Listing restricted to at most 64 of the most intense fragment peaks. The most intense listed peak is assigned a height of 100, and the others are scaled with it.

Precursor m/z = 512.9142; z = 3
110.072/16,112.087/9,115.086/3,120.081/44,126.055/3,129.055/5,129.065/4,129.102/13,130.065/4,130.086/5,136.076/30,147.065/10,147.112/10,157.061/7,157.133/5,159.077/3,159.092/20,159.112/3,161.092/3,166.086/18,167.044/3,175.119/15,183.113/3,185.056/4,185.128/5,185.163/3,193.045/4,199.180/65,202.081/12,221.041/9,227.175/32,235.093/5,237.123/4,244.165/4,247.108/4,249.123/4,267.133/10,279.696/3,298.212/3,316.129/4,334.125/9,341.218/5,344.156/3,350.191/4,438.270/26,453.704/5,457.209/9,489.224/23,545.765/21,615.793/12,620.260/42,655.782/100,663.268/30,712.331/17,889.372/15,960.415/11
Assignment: LLAC[Methylthio]IASRPGQC[Methylthio]GR (0.99)
Theoretical neutral mass: 1535.7193 Da; Precursor mass error: +0.9 ppm; Matched intensity: 57%; Backbone bonds with an ion: 8 of 13; Protein: Small ribosomal subunit protein eS8 (RPS8, P62241); Protein's organism: Homo sapiens; Observed mass: 1535.721 Da; Order not fixed by the main ion series: S7-R8, P9-G13
Fragment matches:
  112.087 imm(R-NH3)
  157.133 internal LA-CO
  159.077 internal AS
  175.119 y1
  185.128 internal LA
  193.045 internal AC[Methylthio]-CO
  199.180 a2
  221.041 internal AC[Methylthio]
  227.175 b2
  298.212 b3
  334.125 internal LAC[Methylthio]
  453.704 y8²⁺
  489.224 y9²⁺
  545.765 y10²⁺
  620.260 y11²⁺
  655.782 y12²⁺
  663.268 y6
  712.331 y13²⁺
  889.372 y8-NH3
  960.415 y9-NH3

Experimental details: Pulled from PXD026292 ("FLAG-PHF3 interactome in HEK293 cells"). Sample species: Homo sapiens. Experimental condition: strain: HEK293T; material: cells (anti-FLAG immunoprecipitate); time: 48 h after transfection; extract: glycine eluate, trypsin digest. Protease: trypsin. MS instrument: Q Exactive | fragmentation: HCD.